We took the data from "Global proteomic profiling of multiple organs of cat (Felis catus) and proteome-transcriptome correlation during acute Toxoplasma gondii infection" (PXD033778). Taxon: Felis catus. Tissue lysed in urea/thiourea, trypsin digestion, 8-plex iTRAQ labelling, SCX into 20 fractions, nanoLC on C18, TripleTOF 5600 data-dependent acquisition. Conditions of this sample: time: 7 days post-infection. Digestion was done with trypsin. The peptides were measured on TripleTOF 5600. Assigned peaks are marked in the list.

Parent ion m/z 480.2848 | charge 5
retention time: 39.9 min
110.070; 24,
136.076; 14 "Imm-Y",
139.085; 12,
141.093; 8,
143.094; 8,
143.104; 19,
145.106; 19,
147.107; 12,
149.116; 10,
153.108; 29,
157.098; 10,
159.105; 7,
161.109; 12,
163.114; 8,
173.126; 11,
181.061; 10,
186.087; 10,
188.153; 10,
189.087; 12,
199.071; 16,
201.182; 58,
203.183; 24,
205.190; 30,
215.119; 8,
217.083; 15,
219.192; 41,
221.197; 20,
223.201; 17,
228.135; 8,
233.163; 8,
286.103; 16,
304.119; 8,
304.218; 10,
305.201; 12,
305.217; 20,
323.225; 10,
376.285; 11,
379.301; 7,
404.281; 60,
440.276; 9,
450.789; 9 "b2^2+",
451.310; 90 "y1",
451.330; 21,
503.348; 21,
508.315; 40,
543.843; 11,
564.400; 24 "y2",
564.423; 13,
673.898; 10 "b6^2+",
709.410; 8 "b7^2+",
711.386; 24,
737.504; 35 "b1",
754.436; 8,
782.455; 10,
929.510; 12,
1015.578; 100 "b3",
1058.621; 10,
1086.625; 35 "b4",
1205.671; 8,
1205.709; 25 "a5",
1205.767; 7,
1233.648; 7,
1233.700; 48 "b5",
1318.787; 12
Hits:
  [iTRAQ8plex]-K[iTRAQ8plex]YDAFLASESLIK[iTRAQ8plex], probability 99%
Precursor error: -8.6 ppm
Bond coverage: 9 of 12
Protein match: Ribosomal protein (RPL10A, A0ABI8AAZ4)
Location: 79-91
Protein's organism: Felis catus
Order taken from the database: S8-L11